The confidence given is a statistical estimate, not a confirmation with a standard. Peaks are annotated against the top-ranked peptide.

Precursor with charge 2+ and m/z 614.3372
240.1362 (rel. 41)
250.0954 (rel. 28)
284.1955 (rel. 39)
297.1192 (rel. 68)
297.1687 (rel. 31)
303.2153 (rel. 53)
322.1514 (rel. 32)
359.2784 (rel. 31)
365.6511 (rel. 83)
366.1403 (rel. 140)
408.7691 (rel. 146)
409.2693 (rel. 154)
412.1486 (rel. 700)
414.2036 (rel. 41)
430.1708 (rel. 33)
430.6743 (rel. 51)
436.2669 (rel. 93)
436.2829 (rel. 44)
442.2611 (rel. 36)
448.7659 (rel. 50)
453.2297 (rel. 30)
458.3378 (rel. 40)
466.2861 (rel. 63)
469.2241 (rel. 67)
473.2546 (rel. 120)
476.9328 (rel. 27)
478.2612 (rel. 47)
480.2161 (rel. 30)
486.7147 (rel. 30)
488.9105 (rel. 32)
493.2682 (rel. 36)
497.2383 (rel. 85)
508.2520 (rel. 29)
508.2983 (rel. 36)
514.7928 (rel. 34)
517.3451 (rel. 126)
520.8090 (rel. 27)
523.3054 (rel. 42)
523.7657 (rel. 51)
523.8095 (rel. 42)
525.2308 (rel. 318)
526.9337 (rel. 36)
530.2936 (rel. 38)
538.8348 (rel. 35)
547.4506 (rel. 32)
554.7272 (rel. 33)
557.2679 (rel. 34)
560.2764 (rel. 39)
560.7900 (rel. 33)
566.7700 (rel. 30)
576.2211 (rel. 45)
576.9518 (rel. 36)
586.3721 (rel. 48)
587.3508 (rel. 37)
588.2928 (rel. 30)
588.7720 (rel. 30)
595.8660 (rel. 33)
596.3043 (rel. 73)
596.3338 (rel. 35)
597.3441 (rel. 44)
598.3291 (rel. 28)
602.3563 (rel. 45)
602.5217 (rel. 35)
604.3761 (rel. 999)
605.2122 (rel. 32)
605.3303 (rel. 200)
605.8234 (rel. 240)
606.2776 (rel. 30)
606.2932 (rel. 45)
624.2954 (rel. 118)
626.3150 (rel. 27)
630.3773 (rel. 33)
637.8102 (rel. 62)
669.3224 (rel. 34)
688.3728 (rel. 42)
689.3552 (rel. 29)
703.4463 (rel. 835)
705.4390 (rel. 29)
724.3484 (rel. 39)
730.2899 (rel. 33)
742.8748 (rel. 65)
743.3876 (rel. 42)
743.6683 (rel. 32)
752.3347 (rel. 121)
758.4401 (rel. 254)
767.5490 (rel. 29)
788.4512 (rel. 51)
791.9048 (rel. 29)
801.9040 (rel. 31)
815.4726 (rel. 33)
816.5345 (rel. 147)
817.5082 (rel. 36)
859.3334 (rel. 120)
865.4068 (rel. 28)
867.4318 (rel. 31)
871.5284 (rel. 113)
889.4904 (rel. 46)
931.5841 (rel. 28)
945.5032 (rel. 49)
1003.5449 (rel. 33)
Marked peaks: y2 303.22 | y4 517.35 | y5 604.38 | y6 703.45 | y7 816.53 | y7²⁺ 408.77 | y8²⁺ 466.29 | y9²⁺ 523.31 | b3 297.12 | b4 412.15 | b5 525.23 | b6 624.30 | y5-H2O 586.37 | y5-NH3 587.35 | y9-NH3²⁺ 514.79 | b6-H2O 606.29 | a5 497.24 | a6 596.30 | p-H2O²⁺ 605.33 | p-NH3²⁺ 605.82 | y7²⁺+i 409.27 | y9²⁺+i 523.81
Sequence: [Gln->pyro-Glu]-QANDLVSTLKR
How sure: firm, 99%
Precursor mass error: -1.7 ppm | Matched intensity: 56% | Bonds covered: 7 of 10 | From protein: Myosin IF (MYO1F, F1MMC7) | Location: 574-584 | Measured neutral mass: 1226.660 Da

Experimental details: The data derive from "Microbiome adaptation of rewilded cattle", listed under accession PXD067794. Sample species: Bos taurus. Sample details: material: feces; setting: rewilded free-ranging herd, forest and coastal foraging; extract: microbial cell protein, in-gel tryptic digest. Digested with trypsin. Data acquired on timsTOF Pro.